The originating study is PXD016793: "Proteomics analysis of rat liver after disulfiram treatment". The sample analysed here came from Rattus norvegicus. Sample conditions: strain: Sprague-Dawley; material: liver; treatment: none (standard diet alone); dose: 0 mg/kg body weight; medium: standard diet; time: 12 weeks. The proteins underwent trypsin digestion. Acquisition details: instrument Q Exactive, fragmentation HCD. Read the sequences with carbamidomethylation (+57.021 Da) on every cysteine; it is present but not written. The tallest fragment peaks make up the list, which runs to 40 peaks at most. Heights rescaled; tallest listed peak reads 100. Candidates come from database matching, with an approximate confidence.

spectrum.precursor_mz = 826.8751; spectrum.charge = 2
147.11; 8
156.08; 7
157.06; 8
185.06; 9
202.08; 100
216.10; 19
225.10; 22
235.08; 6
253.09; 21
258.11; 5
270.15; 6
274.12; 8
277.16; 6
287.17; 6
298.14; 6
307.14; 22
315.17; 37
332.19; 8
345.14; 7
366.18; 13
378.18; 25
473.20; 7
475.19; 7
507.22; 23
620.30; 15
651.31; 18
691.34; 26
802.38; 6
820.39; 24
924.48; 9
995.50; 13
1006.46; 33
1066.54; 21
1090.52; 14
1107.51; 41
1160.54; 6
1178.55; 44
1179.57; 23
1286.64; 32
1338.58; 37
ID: SNLCATWEALEACK
Confidence: 99%
Modified residues: only the fixed ones
Calculated mass: 1651.7334 Da
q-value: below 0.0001
Neutral mass: 1651.736 Da
Peak identities: y1+ +K at 147.11, y2+ +C at 307.14, y3+ +A at 378.18, y4+ +E at 507.22, y5+ +L at 620.30, y6+ +A at 691.34, y7+ +E at 820.39, y8+ +W at 1006.46, y9+ +T at 1107.51, y10+ +A at 1178.55, y11+ +C at 1338.58, b2+ +SN at 202.08, b3+ +L at 315.17, b4+ +C at 475.19, y7-H2O+ at 802.38, y10-H2O+ at 1160.54, b2-NH3+ at 185.06, b3-NH3+ at 298.14, a3+ at 287.17, internal LC at 274.12